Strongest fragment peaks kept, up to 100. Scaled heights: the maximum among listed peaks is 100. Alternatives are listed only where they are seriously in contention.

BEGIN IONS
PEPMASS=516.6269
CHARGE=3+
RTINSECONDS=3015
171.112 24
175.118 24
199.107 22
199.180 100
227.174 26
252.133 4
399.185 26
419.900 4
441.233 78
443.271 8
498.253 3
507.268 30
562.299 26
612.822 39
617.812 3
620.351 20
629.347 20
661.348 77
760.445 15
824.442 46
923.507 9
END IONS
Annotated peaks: 171.112 -> internal-LG, 175.118 -> y_1, 199.107 -> internal-PT, 199.180 -> a_2, 227.174 -> b_2, 399.185 -> internal-PTAE, 441.233 -> y_12^3+, 443.271 -> y_4-CH4SO, 498.253 -> internal-PTAEV, 507.268 -> y_4, 562.299 -> y_10^2+, 612.822 -> y_11^2+, 620.351 -> y_5, 629.347 -> y_12-CH4SO^2+, 661.348 -> y_12^2+, 760.445 -> y_7-CH4SO, 824.442 -> y_7, 923.507 -> y_8
Call: LLPTAEVGFLGM(+15.99)KR 99%
Molecular formula: C70H118N18O19S | Precursor error: +3.1 ppm | Explained intensity: 98% | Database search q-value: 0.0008 | Precursor neutral mass: 1546.859 Da | Order not shown by the fragments: A5-E6, G8-F9, G11-K13

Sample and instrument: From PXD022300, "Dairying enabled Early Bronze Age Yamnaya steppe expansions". Recorded for this sample: organism: Homo sapiens; material: dental calculus (ancient). Protein digestion was performed with trypsin. Recorded on Q Exactive HF.